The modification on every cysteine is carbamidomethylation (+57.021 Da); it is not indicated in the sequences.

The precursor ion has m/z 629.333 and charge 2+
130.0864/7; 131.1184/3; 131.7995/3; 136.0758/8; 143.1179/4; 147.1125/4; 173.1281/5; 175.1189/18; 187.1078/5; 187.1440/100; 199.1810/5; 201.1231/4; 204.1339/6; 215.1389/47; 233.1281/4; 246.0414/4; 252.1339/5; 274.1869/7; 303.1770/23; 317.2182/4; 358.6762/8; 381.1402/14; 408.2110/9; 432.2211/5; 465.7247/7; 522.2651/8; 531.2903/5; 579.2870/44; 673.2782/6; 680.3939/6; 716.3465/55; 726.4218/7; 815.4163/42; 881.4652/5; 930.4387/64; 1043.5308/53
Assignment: TLIDVHFEQR, very strong
PTMs: none; Share of listed intensity explained: 80%; Neutral mass: 1256.651 Da
Peak annotations: y_1 175.1189; y_2 303.1770; y_3 432.2211; y_4 579.2870; y_5 716.3465; y_5²⁺ 358.6762; y_6 815.4163; y_6²⁺ 408.2110; y_7 930.4387; y_7²⁺ 465.7247; y_8 1043.5308; y_8²⁺ 522.2651; b_2 215.1389; a_2 187.1440

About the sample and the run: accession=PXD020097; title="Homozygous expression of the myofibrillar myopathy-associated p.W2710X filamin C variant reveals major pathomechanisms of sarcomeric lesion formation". Sample organism: Mus musculus. Conditions of this sample: material: soleus muscle fiber sarcoplasm, laser-microdissected; extract: tryptic digest. The digestion used trypsin. The instrument in this experiment was Q Exactive.